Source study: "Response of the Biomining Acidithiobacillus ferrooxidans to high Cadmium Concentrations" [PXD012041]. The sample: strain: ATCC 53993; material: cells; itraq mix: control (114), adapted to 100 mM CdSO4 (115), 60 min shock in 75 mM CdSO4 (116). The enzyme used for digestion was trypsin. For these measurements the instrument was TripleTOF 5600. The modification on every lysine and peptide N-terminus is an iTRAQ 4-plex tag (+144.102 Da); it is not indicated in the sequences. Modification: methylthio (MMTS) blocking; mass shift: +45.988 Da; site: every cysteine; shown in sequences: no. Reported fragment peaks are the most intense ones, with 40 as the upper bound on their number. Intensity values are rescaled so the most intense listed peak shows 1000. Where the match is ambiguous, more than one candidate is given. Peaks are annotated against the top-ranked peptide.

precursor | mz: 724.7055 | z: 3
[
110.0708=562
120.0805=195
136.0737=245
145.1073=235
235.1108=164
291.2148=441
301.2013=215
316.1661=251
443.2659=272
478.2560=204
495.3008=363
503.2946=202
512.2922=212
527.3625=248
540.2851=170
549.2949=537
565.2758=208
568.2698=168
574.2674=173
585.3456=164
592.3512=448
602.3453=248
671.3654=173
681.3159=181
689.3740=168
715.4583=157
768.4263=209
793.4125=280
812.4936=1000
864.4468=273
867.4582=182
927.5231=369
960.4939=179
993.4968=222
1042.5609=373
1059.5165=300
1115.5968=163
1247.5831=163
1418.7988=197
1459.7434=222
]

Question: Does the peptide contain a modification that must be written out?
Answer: The answer is no.

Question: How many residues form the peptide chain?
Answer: Its length is 17 residues.

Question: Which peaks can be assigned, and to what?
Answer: y4 at 503.2946; y6 at 715.4583; y7 at 812.4936; y8 at 927.5231; y9 at 1042.5609; b2 at 478.2560; b3 at 549.2949; b5 at 793.4125; b6 at 864.4468; b7 at 993.4968; y5-17 at 585.3456; internal FAP at 316.1661; H immonium at 110.0708; F immonium at 120.0805

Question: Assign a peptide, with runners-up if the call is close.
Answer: WFAPFAEHDDPLVSLQR
Posterior probability: 99%
Other candidates: none

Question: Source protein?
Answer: TetR/AcrR family transcriptional regulator (DN052_14785, A0A2W1KBU0), residues 77 to 93.